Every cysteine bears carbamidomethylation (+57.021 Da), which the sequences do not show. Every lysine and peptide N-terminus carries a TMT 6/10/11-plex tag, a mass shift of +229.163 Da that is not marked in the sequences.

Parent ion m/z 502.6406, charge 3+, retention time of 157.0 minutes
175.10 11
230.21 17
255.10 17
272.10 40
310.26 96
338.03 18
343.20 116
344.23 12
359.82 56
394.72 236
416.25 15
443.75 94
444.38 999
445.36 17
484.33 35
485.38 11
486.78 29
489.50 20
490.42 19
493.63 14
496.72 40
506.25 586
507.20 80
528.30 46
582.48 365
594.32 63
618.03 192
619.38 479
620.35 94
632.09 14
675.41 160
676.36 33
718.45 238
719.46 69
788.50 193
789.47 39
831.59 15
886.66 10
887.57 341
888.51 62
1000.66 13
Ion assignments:
* 175.10 = y1+
* 272.10 = y2+
* 343.20 = y3+
* 506.25 = y4+
* 619.38 = y5+
* 310.26 = y5++
* 718.45 = y6+
* 359.82 = y6++
* 831.59 = y7+
* 528.30 = b3+
* 675.41 = b4+
* 788.50 = b5+
* 394.72 = b5++
* 887.57 = b6+
* 444.38 = b6++
* 1000.66 = b7+
* 582.48 = b8++
* 618.03 = b9++
* 496.72 = precursor-H2O+++
* 507.20 = y4+ M+1
* 620.35 = y5+ M+1
* 676.36 = b4+ M+1
* 719.46 = y6+ M+1
* 789.47 = b5+ M+1
* 888.51 = b6+ M+1
Top hit: VAQFLVIYAPR 0.99
Mods: only the fixed ones | Chemical formula: C70[13C]4H117N16[15N]O16 | Calculated monoisotopic mass: 1504.8969 Da | Precursor error: +2.1 ppm | Explained intensity: 92% | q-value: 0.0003 | Protein: Rab3 GTPase-activating protein non-catalytic subunit (RAB3GAP2, Q9H2M9) | Location: 461-471 | Species: Homo sapiens | Residues whose order the peaks leave open: V1-Q3

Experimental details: Origin (species): Homo sapiens. Proteins were digested with trypsin. The instrument was Orbitrap Fusion, and the fragmentation method was CID. MS2 resolution: low (0.5 m/z tolerance).